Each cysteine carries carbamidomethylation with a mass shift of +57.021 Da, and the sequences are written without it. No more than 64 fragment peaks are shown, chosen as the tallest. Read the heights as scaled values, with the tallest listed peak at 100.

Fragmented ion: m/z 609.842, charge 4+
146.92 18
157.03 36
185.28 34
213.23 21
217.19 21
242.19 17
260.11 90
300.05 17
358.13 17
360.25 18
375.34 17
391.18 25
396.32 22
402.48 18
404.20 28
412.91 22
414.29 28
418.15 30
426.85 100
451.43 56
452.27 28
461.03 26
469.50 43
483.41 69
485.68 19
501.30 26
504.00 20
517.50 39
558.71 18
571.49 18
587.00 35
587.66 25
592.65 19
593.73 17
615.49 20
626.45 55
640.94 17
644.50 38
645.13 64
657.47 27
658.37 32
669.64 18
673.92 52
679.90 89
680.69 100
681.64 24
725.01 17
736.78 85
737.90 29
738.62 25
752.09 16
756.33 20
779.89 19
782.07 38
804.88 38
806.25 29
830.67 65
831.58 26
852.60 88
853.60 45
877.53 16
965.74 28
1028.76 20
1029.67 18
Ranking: {"APVRDAAGNILADGDAVTLIKDLK": 0.99}
Mods: none
Molecular formula: C106H182N30O35
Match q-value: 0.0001
Residues the ladder does not order: A1-N9, G14-V17, T18-K21, L23-K24
Explained peaks:
242.19 → y2-H2O
260.11 → y2
358.13 → y3-NH3
375.34 → y3
396.32 → a4
426.85 → b9++
483.41 → b10++
587.00 → y11++
644.50 → y12++
679.90 → y13++
736.78 → y14++
830.67 → y7
831.58 → y7 iso1
852.60 → b9
853.60 → b9 iso1

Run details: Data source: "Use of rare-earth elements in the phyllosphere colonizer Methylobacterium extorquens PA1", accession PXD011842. The sample was sourced from Methylorubrum extorquens PA1. The digest was prepared with trypsin. Mass spectrometer: Orbitrap Fusion. Fragmentation method: HCD. Expect fragment mass errors of up to 0.5 m/z.